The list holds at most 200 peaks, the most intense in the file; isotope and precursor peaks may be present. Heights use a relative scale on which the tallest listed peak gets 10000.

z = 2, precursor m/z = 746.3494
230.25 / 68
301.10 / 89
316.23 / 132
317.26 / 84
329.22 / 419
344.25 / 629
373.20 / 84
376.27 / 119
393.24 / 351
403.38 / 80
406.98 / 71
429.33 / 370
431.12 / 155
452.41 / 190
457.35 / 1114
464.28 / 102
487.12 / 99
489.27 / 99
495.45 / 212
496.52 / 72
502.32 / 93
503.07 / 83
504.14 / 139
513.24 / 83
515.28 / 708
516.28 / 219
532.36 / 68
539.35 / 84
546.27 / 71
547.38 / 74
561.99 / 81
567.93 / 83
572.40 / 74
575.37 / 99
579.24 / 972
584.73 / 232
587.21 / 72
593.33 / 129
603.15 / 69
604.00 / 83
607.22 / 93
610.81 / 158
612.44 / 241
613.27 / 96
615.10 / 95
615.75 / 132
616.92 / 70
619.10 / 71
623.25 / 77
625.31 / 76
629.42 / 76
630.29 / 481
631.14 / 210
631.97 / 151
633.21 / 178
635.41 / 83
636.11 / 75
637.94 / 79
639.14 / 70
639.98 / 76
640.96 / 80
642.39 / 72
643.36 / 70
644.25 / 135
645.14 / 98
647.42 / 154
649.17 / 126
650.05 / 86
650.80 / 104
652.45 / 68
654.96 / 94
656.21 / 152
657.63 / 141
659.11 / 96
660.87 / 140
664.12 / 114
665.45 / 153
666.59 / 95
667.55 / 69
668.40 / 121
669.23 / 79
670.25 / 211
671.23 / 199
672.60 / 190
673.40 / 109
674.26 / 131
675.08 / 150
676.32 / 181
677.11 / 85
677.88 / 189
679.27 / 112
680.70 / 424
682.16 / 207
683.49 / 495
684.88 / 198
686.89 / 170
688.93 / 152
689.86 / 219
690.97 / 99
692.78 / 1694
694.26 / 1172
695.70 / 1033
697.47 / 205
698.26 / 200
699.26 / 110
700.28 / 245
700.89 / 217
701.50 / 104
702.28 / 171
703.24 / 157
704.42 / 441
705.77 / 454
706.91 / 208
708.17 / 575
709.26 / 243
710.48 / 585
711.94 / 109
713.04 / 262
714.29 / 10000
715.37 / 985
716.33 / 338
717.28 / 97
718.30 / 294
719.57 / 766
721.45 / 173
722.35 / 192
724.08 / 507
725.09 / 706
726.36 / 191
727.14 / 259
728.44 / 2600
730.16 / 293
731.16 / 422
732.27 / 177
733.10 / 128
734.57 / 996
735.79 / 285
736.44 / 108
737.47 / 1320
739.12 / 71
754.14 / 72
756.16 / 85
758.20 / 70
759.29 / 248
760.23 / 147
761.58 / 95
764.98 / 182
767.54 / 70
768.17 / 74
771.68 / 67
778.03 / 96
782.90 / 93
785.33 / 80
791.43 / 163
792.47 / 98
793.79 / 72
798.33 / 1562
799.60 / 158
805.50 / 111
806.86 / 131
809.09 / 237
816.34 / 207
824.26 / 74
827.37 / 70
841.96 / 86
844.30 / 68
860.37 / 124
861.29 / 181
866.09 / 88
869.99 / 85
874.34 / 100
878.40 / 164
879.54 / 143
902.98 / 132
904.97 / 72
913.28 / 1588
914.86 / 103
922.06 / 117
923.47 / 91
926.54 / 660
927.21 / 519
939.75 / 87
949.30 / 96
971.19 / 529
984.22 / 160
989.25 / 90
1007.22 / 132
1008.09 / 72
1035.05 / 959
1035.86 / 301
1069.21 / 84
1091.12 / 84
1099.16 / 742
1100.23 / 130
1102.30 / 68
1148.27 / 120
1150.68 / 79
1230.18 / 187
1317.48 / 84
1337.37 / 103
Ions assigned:
y(3) 393.24
y(5) 579.24
y(6) 694.26
b(1) 344.25
b(2) 457.35
b(4) 683.49
b(5) 798.33
b(6) 913.28
a(2) 429.33
precursor-18^2 737.47
Putative IDs:
- [+229.1629]-NIPEDN[+0.9840]ADM[+15.9949]AR: firm
Mods: a TMT 6/10/11-plex tag on the N-terminus, deamidation on N6 and oxidation on M9
Molecular formula: C57[13C]4H99N16[15N]O24S
Monoisotopic mass: 1490.6874 Da
Intensity explained: 16%
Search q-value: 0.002
Protein's organism: Homo sapiens

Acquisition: The material is from Homo sapiens. Recorded for this sample: run type: fraction series; material: hiPSC-derived pancreatic endocrine cells and adult pancreatic islets (mixed in TMT pool); extract: basic pH reversed-phase peptide fraction. Digestion protease: trypsin. These are CID spectra acquired on Orbitrap Fusion. Low-resolution MS/MS; allow 0.5 m/z on fragment masses.